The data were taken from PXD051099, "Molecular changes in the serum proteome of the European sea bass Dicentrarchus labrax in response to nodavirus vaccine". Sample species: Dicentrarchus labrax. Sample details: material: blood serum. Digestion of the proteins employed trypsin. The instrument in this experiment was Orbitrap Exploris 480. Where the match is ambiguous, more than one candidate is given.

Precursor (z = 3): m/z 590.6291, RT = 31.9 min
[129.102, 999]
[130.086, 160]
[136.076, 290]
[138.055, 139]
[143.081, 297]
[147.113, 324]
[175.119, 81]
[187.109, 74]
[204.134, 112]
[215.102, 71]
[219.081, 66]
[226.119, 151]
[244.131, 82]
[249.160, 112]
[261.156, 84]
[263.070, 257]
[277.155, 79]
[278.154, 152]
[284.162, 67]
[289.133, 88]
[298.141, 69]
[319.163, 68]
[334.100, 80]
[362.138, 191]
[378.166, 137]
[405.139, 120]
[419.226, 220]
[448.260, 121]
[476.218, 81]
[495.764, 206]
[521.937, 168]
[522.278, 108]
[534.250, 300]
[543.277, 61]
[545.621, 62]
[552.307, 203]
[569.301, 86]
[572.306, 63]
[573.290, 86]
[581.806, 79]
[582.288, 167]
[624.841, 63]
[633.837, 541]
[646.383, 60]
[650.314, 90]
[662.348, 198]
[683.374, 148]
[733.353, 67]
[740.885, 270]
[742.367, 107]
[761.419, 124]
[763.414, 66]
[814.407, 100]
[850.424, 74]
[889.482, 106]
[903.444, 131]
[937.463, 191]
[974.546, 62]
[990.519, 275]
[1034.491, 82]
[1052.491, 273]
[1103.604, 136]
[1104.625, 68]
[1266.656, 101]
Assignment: AAM[Oxidation]DVYLTQVKDSANK, probability 0.99
PTMs: oxidation on M3
Precursor error: -0.6 ppm
Explained intensity: 67%
Cleavages seen: 13 of 15
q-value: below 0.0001
Annotated peaks: 147.113 is y1, 261.156 is y2, 419.226 is y4, 534.250 is y5, 662.348 is y6, 761.419 is y7, 889.482 is y8, 990.519 is y9, 495.764 is y9 2+, 1103.604 is y10, 552.307 is y10 2+, 1266.656 is y11, 633.837 is y11 2+, 683.374 is y12 2+, 740.885 is y13 2+, 814.407 is y14 2+, 143.081 is b2, 405.139 is b4, 129.102 is y1-H2O, 130.086 is y1-NH3, 244.131 is y2-NH3, 624.841 is y11-H2O 2+, 226.119 is b3-CH4SO, 187.109 is internal DV-CO, 215.102 is internal DV, 219.081 is internal AM[Oxidation], 249.160 is internal YL-CO, 263.070 is internal M[Oxidation]D, 277.155 is internal YL, 362.138 is internal M[Oxidation]DV, 378.166 is internal DVY, 136.076 is imm. Y